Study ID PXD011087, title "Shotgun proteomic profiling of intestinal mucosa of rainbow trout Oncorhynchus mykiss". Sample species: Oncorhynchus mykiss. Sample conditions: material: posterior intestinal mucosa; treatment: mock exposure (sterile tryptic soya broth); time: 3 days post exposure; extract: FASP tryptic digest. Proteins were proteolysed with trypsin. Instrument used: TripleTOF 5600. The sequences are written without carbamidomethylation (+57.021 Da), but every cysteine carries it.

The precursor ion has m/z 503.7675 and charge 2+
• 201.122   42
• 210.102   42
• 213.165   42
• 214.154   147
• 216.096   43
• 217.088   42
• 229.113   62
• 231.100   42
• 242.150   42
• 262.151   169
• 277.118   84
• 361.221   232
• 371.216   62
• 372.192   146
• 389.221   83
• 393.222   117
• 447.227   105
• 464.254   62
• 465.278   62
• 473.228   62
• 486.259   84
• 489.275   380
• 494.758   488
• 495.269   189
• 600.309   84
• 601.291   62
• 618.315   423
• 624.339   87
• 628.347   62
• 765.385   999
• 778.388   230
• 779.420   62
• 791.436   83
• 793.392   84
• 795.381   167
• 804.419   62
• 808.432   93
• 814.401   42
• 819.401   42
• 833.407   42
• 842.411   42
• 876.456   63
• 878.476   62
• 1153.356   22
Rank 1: QLFEQVSR
How sure: 0.99
Formula: C44H71N13O14
Matched intensity: 61%
Backbone bonds with an ion: 6 of 7
Protein: Ezrin a (A0A8K9UGX6)
Neutral mass: 1005.520 Da
Order not fixed by the main ion series: S7-R8
Assignments: 214.154 is a2; 242.150 is b2; 262.151 is y2; 277.118 is int(FE); 361.221 is y3; 372.192 is b3-17; 389.221 is b3; 489.275 is y4; 494.758 is precursor-18(2+); 600.309 is y5-18; 601.291 is y5-17; 618.315 is y5; 765.385 is y6; 814.401 is b7-18; 878.476 is y7